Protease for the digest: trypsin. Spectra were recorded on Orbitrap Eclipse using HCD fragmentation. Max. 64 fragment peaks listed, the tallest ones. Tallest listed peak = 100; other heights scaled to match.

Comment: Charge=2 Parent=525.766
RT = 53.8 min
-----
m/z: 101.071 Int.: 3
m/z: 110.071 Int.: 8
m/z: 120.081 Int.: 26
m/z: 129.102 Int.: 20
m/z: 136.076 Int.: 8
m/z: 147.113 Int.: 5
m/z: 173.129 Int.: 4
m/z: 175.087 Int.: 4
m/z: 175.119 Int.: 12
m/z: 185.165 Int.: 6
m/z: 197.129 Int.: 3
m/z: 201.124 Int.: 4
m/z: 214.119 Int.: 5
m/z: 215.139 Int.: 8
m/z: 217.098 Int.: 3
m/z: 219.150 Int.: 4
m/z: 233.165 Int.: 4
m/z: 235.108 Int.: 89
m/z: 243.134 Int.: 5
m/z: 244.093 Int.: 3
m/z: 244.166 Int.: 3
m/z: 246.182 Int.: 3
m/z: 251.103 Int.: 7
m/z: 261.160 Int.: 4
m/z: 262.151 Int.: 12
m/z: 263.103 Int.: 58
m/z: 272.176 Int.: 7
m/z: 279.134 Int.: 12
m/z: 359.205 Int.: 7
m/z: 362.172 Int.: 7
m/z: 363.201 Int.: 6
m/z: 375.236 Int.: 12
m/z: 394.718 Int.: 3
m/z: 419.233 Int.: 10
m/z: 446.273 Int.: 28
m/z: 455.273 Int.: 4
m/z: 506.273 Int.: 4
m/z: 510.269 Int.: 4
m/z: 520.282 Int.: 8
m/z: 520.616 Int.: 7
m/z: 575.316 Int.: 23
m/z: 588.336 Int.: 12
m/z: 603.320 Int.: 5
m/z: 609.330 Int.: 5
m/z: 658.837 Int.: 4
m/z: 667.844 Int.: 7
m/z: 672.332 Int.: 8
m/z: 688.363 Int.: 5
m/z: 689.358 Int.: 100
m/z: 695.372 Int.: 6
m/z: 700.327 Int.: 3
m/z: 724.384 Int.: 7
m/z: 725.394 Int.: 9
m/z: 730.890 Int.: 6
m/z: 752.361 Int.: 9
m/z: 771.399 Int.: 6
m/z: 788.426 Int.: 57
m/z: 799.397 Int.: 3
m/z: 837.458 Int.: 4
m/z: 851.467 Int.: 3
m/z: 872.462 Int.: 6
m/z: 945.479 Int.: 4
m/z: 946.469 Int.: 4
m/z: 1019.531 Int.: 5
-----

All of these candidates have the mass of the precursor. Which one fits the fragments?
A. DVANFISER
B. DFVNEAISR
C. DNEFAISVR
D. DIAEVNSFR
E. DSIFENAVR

Option B. Matches among the b and y ions: 1 for A, 10 for B, 1 for C, 1 for D and 1 for E.

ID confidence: firm, 99%
Explained peaks: imm. F 120.08 | IS-CO internal 173.13 | y1 175.12 | IS internal 201.12 | VN internal 214.12 | a2 235.11 | NE internal 244.09 | y2 262.15 | b2 263.10 | b3 362.17 | y3 375.24 | y7++ 394.72 | y4 446.27 | y5 575.32 | y6-NH3 672.33 | y6 689.36 | y7-NH3 771.40 | y7 788.43